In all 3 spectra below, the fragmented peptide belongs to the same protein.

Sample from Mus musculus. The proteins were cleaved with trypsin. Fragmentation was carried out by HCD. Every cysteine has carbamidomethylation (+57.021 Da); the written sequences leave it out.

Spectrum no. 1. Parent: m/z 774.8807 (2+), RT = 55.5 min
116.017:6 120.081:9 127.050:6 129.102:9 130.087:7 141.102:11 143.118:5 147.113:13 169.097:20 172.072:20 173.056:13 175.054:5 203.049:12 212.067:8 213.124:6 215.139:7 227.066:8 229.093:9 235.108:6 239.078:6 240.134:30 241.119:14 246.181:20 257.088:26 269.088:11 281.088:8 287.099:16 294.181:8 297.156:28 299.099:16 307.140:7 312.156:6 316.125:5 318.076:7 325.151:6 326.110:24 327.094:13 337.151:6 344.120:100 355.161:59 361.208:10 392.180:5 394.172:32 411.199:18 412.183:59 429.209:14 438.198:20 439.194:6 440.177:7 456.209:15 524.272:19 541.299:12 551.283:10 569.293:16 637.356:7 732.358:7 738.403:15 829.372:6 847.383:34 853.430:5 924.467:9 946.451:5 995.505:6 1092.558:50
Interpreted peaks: 147.11 = y1 +K | 246.18 = y2 +V | 361.21 = y3 +D | 524.27 = y4 +Y | 637.36 = y5 +L | 738.40 = y6 +T | 853.43 = y7 +D | 924.47 = y8 +A | 995.51 = y9 +A | 1092.56 = y10 +P | 173.06 = b2 +DG | 287.10 = b3 +N | 344.12 = b4 +G | 129.10 = y1-H2O | 130.09 = y1-NH3 | 269.09 = b3-H2O | 326.11 = b4-H2O | 327.09 = b4-NH3 | 439.19 = b5-H2O | 440.18 = b5-NH3 | 316.13 = a4 | 229.09 = internal GNG | 240.13 = internal PAA | 355.16 = internal PAAD | 392.18 = internal LYD | 456.21 = internal PAADT | 569.29 = internal PAADTL
Peptide matches:
  DGNGIPAADTLYDVK, probability 99%

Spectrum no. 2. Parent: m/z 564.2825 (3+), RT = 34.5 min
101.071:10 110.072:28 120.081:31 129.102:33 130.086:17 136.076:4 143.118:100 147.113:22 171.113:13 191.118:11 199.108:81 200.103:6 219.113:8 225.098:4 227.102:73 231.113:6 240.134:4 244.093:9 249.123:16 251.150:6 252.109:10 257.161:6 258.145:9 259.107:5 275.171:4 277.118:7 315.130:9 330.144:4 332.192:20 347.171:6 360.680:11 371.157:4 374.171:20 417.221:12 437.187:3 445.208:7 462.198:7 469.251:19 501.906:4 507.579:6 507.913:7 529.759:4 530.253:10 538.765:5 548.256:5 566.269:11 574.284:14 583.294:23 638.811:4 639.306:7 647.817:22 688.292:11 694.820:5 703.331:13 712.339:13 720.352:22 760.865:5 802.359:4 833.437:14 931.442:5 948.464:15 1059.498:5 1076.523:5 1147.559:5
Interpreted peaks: 147.11 = y1 +K | 275.17 = y2 +Q | 332.19 = y3 +G | 469.25 = y4 +H | 583.29 = y5 +N | 720.35 = y6 +H | 360.68 = y6^2+ | 833.44 = y7 +L | 417.22 = y7^2+ | 948.46 = y8 +D | 1076.52 = y9 +Q | 538.77 = y9^2+ | 1147.56 = y10 +A | 574.28 = y10^2+ | 647.82 = y11^2+ +F | 712.34 = y12^2+ +E | 760.87 = y13^2+ +P | 507.58 = y13^3+ | 171.11 = b2 +GL | 129.10 = y1-H2O | 130.09 = y1-NH3 | 257.16 = y2-H2O | 258.15 = y2-NH3 | 566.27 = y5-NH3 | 703.33 = y6-NH3 | 931.44 = y8-NH3 | 1059.50 = y9-NH3 | 529.76 = y9-H2O^2+ | 530.25 = y9-NH3^2+ | 638.81 = y11-H2O^2+ | 639.31 = y11-NH3^2+ | 143.12 = a2 | 191.12 = internal FA-CO | 199.11 = internal PE-CO | 200.10 = internal AQ | 219.11 = internal FA | 227.10 = internal PE | 244.09 = internal QD | 249.12 = internal EF-CO | 251.15 = internal LH | 252.11 = internal HN | 259.11 = internal EF-H2O | 277.12 = internal EF | 315.13 = internal AQD | 347.17 = internal FAQ | 374.17 = internal PEF | 437.19 = internal NHGQ | 445.21 = internal PEFA | 462.20 = internal FAQD | 688.29 = internal PEFAQD | 101.07 = Imm-Q | 110.07 = Imm-H | 120.08 = Imm-F | 507.91 = y13^3+ isotope
Peptide matches:
  GLPEFAQDLHNHGQK, probability 99%

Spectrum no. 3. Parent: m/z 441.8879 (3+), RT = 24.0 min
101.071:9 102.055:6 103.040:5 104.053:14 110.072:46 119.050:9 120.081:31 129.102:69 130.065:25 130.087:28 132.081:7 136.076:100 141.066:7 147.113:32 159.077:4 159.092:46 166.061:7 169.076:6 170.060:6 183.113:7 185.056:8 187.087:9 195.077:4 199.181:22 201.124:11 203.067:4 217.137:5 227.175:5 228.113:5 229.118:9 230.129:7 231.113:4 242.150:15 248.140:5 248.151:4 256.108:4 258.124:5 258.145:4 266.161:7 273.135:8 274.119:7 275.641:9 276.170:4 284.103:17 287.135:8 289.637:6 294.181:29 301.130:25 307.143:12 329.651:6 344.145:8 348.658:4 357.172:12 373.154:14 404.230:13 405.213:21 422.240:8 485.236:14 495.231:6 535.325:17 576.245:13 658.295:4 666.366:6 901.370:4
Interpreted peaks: 147.11 = y1 +K | 294.18 = y2 +F | 422.24 = y3 +Q | 535.33 = y4 +L | 666.37 = y5 +M | 301.13 = b2 +YH | 658.30 = b5 +KND | 329.65 = b5^2+ | 129.10 = y1-H2O | 130.09 = y1-NH3 | 276.17 = y2-H2O | 404.23 = y3-H2O | 405.21 = y3-NH3 | 273.14 = a2 | 242.15 = internal LQ | 266.16 = internal HK | 495.23 = internal HKND | 101.07 = Imm-Q | 104.05 = Imm-M | 110.07 = Imm-H | 120.08 = Imm-F | 136.08 = Imm-Y
Peptide matches:
  YHKNDMLQFK, probability 99%

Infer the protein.
Sucrase-isomaltase, intestinal (Sis, F8VQM5).